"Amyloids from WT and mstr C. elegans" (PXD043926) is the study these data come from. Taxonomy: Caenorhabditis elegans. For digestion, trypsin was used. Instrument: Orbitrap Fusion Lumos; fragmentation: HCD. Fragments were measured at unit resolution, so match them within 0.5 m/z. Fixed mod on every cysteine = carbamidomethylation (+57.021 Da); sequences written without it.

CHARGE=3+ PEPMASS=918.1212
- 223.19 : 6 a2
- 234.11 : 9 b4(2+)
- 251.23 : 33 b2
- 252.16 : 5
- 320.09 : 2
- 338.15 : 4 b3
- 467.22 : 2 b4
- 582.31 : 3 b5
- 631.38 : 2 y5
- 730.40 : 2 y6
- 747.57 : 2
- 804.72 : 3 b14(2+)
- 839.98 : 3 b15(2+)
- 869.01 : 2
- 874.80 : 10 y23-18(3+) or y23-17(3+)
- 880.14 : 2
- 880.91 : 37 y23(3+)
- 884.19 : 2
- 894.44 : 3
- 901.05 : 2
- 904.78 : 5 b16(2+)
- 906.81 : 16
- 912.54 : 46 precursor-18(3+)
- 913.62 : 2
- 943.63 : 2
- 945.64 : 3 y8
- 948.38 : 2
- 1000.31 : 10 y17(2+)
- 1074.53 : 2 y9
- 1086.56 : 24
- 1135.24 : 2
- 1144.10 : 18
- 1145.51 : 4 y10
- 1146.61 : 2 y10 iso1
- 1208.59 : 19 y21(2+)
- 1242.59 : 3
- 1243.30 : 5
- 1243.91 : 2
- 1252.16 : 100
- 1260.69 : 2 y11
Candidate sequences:
1. LHSEN(+0.98)GDLVRQLEDAESQVNQLTR | 70%
2. LHSENGDLVRQ(+0.98)LEDAESQVNQLTR | 10%
The peaks do not settle the modification site.